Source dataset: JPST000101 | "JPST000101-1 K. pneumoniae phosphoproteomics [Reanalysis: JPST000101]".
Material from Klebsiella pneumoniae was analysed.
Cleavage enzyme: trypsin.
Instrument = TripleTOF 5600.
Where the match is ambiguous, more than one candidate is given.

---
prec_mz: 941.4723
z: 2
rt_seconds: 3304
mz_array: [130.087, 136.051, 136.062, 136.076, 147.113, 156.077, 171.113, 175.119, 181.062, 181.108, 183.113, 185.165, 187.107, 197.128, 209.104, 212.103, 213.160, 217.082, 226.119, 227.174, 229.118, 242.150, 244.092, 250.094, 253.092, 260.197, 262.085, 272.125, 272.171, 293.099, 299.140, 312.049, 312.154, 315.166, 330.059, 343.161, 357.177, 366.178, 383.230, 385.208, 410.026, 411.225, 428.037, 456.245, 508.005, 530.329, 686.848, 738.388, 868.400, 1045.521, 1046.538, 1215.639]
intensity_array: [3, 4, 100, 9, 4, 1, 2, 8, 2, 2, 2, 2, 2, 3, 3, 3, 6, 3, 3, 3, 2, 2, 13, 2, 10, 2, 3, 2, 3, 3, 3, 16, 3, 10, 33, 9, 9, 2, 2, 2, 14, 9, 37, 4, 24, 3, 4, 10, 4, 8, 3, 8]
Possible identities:
1) AGDVLLGISTSGNS(+79.97)GNVIK [55%]
2) AGDVLLGIS(+79.97)TSGNSGNVIK [15%]
3) AGDVLLGISTS(+79.97)GNSGNVIK [10%]
4) AGDVLLGIST(+79.97)SGNSGNVIK [10%]
Same sequence; the site is what is uncertain.
Organism: Klebsiella pneumoniae
Annotation, assuming the first: 147.113 = y1+; 260.197 = y2+; 530.329 = y5+; 868.400 = y8+; 244.092 = b3+; 343.161 = b4+; 456.245 = b5+; 130.087 = y1-NH3+; 1045.521 = y11-H3PO4+; 1215.639 = y13-H3PO4+; 315.166 = a4+